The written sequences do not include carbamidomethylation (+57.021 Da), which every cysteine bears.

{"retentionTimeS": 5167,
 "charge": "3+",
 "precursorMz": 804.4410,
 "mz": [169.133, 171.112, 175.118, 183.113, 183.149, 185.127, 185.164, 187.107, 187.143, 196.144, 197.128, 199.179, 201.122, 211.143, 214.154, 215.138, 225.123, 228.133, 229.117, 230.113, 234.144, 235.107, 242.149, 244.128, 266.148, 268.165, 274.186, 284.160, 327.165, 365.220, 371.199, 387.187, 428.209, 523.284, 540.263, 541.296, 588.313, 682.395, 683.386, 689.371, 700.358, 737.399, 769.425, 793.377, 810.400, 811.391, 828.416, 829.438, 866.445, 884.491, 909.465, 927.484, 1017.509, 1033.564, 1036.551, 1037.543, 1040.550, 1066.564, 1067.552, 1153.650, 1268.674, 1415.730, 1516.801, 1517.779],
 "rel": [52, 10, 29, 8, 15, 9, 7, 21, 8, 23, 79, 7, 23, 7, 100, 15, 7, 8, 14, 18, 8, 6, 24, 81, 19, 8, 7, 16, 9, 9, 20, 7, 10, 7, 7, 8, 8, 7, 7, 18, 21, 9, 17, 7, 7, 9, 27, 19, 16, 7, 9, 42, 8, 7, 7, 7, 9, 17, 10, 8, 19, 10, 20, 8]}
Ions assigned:
ion	m/z
a2	214.154
b2-NH3	225.123
y2	234.144
b2	242.149
PVS-H2O internal	266.148
PVS internal	284.160
y3	371.199
PVSVSA internal	541.296
y6	700.358
y7-H2O	810.400
y7-NH3	811.391
y7	828.416
y8-H2O	909.465
y8	927.484
y10	1153.650
y11	1268.674
y13	1516.801
Match: QIPVSVSALTFDLLVQSLEHSK [0.90]
Molecular formula: C109H179N27O34
Calculated monoisotopic mass: 2410.3108 Da
Intensity explained: 34%
From protein: Uncharacterized protein (PHATRDRAFT_42441, B7FRA8)
Location: 1063-1084
Taxon: Phaeodactylum tricornutum
Measured neutral mass: 2410.301 Da
Order not fixed by the main ion series: Q1-I2, P3-L9, T10-F11, S17-E19, S21-K22

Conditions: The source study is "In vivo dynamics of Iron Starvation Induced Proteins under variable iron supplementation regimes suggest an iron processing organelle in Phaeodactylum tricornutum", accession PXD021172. Species of origin: Phaeodactylum tricornutum. The sample: material: cells. The peptides result from digestion with trypsin. Tandem mass spectra were obtained on Q Exactive Plus.